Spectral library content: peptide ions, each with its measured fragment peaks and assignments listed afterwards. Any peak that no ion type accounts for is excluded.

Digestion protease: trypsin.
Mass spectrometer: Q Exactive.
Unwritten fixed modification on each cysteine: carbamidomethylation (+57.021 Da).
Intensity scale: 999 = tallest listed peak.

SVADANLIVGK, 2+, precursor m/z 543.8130
129.102 79 y1-H2O
147.113 20 y1
159.077 23 internal AD-CO
159.113 999 a2
186.087 30 internal AN
187.072 19 internal AD
187.108 226 b2
204.135 99 y2
228.134 22 internal NL
299.170 22 internal ANL
301.114 68 internal DAN
303.203 117 y3
372.152 38 internal ADAN
414.196 22 internal DANL
416.286 39 y4
714.452 31 y7
900.514 44 y9
P(correct): 99%

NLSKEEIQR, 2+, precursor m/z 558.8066
112.088 17 immonium R-NH3
158.093 23 y1-NH3
175.119 228 y1
198.124 23 internal SK-H2O
200.140 616 a2
211.108 78 b2-NH3
216.135 82 internal SK
228.135 154 b2
259.094 14 internal EE
286.151 48 y2-NH3
303.179 25 y2
315.165 15 b3
345.178 15 internal SKE
393.211 22 y6-NH3++
399.240 16 y3-NH3
401.726 66 y6++
416.263 128 y3
436.235 20 y7-H2O++
545.307 256 y4
656.336 53 y5-H2O
674.349 488 y5
802.442 286 y6
872.447 24 y7-NH3
889.475 999 y7
P(correct): 99%